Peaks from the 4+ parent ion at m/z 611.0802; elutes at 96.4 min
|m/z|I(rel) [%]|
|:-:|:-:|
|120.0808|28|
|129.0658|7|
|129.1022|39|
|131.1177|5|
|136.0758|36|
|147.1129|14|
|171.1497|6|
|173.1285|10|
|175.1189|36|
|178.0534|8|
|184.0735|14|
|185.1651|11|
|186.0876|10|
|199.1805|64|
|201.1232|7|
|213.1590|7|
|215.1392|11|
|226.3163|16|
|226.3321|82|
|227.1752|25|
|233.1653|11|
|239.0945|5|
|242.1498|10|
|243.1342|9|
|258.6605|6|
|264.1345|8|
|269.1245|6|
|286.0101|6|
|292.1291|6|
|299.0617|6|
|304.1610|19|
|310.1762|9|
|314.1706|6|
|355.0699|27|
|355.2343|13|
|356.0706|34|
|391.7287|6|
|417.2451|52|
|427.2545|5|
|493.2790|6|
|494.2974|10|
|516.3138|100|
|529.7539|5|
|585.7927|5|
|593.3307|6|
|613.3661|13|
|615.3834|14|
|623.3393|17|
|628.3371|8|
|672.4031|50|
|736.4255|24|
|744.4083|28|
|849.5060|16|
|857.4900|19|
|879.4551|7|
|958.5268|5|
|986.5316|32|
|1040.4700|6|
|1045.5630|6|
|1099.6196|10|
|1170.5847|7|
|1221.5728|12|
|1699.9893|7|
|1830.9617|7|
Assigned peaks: y1 +R 175.1189, y2 +E 304.1610, y3 +L 417.2451, y4 +V 516.3138, y4++ 258.6605, y5 +V 615.3834, y6 +G 672.4031, y8 +GQ 857.4900, y9 +T 958.5268, y10 +S 1045.5630, b2 +LL 227.1752, b3 +Q 355.2343, b10 1170.5847, b10++ 585.7927, y7-H2O++ 391.7287, a2 199.1805, int. LS-CO 173.1285, int. VL-CO 185.1651, int. GQ 186.0876, int. LS 201.1232, int. VL 213.1590, int. LE-CO 215.1392, int. LQ 242.1498, int. LE 243.1342, int. QY-CO 264.1345, int. QY 292.1291, int. ALE 314.1706, int. LEHL 493.2790, imm. Y 136.0758
Peptide: LLQYSDALEHLLSTGQGVVLER
Posterior probability: 99%
Formula: C108H177N29O35
Calculated monoisotopic mass: 2440.2962 Da
Error: -1.8 ppm
Explained intensity: 51%
Cleavages seen: 12 of 21
Measured neutral mass: 2440.292 Da
Stretches of unproven order: Y4-H10, G15-Q16

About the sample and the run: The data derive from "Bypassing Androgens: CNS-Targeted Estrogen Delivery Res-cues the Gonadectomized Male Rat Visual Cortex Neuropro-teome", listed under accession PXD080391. The origin of the sample is Rattus norvegicus. Recorded for this sample: strain: Brown Norway; material: visual cortex; treatment: orchiectomy. Proteins were digested with trypsin. Data acquired on Orbitrap Exploris 480.